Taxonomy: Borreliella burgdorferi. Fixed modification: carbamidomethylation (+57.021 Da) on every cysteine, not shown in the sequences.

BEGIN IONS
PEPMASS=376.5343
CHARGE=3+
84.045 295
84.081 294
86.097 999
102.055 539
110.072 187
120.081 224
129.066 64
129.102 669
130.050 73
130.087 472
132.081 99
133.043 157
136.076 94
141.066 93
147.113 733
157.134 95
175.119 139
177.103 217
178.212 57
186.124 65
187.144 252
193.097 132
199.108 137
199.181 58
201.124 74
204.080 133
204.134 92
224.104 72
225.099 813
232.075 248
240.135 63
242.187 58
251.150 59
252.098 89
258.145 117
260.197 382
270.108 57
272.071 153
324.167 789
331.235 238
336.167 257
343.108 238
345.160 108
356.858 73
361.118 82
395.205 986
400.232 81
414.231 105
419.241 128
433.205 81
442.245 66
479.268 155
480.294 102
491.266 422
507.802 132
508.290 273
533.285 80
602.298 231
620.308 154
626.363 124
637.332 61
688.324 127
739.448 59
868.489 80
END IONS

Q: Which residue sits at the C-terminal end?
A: Lysine, symbol K.

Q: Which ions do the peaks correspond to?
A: {"147.113": "y1", "260.197": "y2", "331.235": "y3", "491.266": "y4", "620.308": "y5", "225.099": "b2", "324.167": "b3", "395.205": "b4", "508.290": "b5", "637.332": "b6", "129.102": "y1-H2O", "130.087": "y1-NH3", "242.187": "y2-H2O", "602.298": "y5-H2O", "480.294": "a5", "204.080": "CA-CO internal", "232.075": "CA internal", "343.108": "ECA-H2O internal", "345.160": "CAL internal", "361.118": "ECA internal", "84.045": "immonium E-H2O", "84.081": "immonium K-NH3", "86.097": "immonium L/I", "102.055": "immonium E", "110.072": "immonium H", "133.043": "immonium C(cam)"}

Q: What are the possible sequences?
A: SHVALECALK
Reliability: almost certain, 99%

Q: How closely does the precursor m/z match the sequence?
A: Compared with the calculated m/z (376.5341), the error amounts to +0.5 ppm.